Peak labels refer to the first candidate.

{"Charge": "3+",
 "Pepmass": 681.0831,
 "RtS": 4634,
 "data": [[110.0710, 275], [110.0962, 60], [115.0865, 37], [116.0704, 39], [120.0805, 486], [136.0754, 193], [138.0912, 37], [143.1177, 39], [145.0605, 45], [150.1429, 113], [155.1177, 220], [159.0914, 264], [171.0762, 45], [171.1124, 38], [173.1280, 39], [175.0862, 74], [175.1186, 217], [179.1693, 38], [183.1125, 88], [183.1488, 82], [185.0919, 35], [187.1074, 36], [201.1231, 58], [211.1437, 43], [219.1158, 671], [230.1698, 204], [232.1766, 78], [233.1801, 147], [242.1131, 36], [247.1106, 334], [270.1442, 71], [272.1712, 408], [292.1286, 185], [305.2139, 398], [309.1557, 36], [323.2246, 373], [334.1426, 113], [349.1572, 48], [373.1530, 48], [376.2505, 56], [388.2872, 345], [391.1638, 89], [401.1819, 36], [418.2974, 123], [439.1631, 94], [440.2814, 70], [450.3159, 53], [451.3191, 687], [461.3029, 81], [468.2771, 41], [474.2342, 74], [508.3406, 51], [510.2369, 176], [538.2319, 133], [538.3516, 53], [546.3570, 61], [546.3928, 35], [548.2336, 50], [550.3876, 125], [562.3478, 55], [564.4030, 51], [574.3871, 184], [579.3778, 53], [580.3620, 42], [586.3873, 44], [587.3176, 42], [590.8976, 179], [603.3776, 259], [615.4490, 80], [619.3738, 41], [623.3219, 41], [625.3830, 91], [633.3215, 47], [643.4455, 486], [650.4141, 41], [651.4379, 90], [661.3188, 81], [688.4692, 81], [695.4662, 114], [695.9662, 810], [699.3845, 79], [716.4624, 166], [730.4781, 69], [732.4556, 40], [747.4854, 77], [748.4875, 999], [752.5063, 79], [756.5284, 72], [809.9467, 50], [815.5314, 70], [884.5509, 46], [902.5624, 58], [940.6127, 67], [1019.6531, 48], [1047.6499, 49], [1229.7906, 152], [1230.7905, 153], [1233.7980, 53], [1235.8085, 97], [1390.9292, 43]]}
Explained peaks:
| m/z | ion |
|---|---|
| 451.3191 | y1 |
| 550.3876 | y2 |
| 651.4379 | y3 |
| 748.4875 | y4 |
| 590.8976 | y5²⁺ |
| 1390.9292 | y7 |
| 695.9662 | y7²⁺ |
| 752.5063 | y8²⁺ |
| 247.1106 | b2 |
| 334.1426 | b3 |
| 391.1638 | b4 |
| 538.2319 | b5 |
| 730.4781 | y4-H2O |
| 183.1125 | b2-CH4SO |
| 270.1442 | b3-CH4SO |
| 373.1530 | b4-H2O |
| 474.2342 | b5-CH4SO |
| 587.3176 | b6-CH4SO |
| 219.1158 | a2 |
| 510.2369 | a5 |
| 292.1286 | int SGF |
| 643.4455 | int PLK(tmtpro) |
| 756.5284 | int IPLK(tmtpro) |
| 940.6127 | int PLK(tmtpro)PTV |
| 120.0805 | F immonium |
| 305.2139 | cleaved tag |
Candidate peptides:
1) M(ox)VSGFIPLK(tmtpro)PTVK(tmtpro) | 99%
Modified residues: oxidation on M1, a TMTpro tag on K9 and a TMTpro tag on K13
Error: -1.4 ppm

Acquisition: Sampled organism(s): Homo sapiens. enzyme=trypsin. Acquisition details: instrument Orbitrap Exploris 480, fragmentation HCD.